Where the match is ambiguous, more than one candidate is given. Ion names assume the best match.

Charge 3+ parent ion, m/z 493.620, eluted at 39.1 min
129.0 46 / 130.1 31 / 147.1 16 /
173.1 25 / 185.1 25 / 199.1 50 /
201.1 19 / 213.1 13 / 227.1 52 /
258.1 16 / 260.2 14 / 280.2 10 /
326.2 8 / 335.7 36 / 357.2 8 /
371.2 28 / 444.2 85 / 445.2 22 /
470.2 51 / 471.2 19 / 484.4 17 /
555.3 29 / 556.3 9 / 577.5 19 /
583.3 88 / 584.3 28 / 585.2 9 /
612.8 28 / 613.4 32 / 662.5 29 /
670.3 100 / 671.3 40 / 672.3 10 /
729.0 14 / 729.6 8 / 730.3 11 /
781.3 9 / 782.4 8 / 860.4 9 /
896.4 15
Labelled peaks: y1 +K = 147.1; y2 +I = 260.2; y4 +PS = 444.2; y6 +PE = 670.3; y6++ = 335.7; y8 +PE = 896.4; b2 +KE = 258.1; b3 +I = 371.2; b4 +V = 470.2; b5 +I = 583.3; y1-H2O = 129.0; y7-H2O = 781.3; y4 iso1 = 445.2; b4 iso1 = 471.2; b5 iso1 = 584.3; y6 iso1 = 671.3
Suggested sequence: KEIVIPEPEPSIK (very high, 99%)
Chemical formula: C68H115N15O21
Theoretical neutral mass: 1477.8392 Da
Matched intensity: 56%
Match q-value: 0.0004
Observed mass: 1477.838 Da
Order taken from the database: K1-E2, P6-E7, P8-E9, P10-S11

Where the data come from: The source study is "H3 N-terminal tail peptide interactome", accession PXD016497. The sample is from Xenopus laevis. Sample details: material: egg extract; extract: biotinylated H3.3 N-terminal tail peptide pull-down, streptavidin beads. Enzyme used for proteolysis: trypsin. Run on Orbitrap Fusion, fragmented with HCD. Fragment masses are of low resolution, good to about 0.5 m/z.